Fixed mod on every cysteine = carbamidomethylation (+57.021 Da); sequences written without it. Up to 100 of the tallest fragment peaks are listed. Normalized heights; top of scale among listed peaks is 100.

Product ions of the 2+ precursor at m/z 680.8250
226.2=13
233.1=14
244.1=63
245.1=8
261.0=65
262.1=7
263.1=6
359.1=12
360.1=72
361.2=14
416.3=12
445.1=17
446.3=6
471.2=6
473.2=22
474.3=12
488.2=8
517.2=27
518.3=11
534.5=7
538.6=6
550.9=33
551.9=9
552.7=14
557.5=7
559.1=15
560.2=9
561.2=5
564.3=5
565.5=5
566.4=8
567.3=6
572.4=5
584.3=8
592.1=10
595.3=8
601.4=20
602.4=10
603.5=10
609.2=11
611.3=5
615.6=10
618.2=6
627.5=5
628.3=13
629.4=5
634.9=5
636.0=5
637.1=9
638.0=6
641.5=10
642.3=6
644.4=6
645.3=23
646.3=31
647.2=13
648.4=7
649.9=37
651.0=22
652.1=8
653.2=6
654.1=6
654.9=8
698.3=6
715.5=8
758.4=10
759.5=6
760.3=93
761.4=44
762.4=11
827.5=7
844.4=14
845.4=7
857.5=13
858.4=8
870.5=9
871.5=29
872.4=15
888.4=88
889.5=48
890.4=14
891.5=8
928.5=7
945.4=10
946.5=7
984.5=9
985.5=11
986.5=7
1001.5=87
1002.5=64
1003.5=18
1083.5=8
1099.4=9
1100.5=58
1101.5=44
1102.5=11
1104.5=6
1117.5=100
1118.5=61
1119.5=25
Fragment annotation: 244.1 (y2) | 359.1 (y3) | 416.3 (y4) | 517.2 (y5) | 646.3 (y6) | 760.3 (y7) | 888.4 (y8) | 1001.5 (y9) | 1100.5 (y10) | 550.9 (y10(2+)) | 615.6 (y11(2+)) | 261.0 (b2) | 360.1 (b3) | 473.2 (b4) | 601.4 (b5) | 715.5 (b6) | 844.4 (b7) | 945.4 (b8) | 1117.5 (b10) | 226.2 (y2-18) | 1083.5 (y10-17) | 584.3 (b5-17) | 698.3 (b6-17) | 928.5 (b8-17) | 1099.4 (b10-18) | 233.1 (a2) | 445.1 (a4 or y8(2+)) | 361.2 (b3 13C) | 518.3 (y5 13C) | 602.4 (b5 13C) | 647.2 (y6 13C) | 761.4 (y7 13C) | 845.4 (b7 13C) | 889.5 (y8 13C) | 946.5 (b8 13C) | 1101.5 (y10 13C) | 1118.5 (b10 13C)
Candidate sequences:
* MEVIQNETGDPK [high]
Modifications: none
Bonds covered: 10 of 11
Precursor neutral mass: 1359.635 Da
Residues the ladder does not order: P11-K12

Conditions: Sample details: organism: Mus musculus gut microbiota; material: stool; treatment: 15N-labelled diet; mixture: labelled sample plus unlabelled day 0 reference. Protease used: trypsin. Instrument: LTQ Orbitrap Elite (fragmentation by CID). Fragment tolerance: 0.5 m/z.